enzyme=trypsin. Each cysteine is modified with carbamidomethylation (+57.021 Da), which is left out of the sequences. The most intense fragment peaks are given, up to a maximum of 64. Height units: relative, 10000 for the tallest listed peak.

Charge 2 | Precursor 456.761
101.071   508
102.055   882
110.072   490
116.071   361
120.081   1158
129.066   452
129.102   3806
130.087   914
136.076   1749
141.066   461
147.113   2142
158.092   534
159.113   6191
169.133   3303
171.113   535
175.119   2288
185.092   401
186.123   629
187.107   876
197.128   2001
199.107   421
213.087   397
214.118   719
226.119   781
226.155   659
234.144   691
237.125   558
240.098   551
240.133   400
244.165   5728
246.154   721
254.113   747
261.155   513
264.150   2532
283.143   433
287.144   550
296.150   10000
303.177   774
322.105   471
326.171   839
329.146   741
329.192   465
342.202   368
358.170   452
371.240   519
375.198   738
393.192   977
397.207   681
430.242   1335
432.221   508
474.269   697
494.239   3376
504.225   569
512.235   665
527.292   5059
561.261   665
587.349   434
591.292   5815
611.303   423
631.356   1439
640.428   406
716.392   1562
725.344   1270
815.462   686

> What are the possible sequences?
PVEIVNNK 99%

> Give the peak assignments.
102.06 is imm(E), 129.10 is y1-H2O, 130.09 is y1-NH3, 147.11 is y1, 169.13 is a2, 197.13 is b2, 261.16 is y2, 326.17 is b3, 358.17 is y3-NH3, 375.20 is y3, 474.27 is y4, 587.35 is y5, 716.39 is y6, 815.46 is y7

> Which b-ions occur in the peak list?
b2 and b3.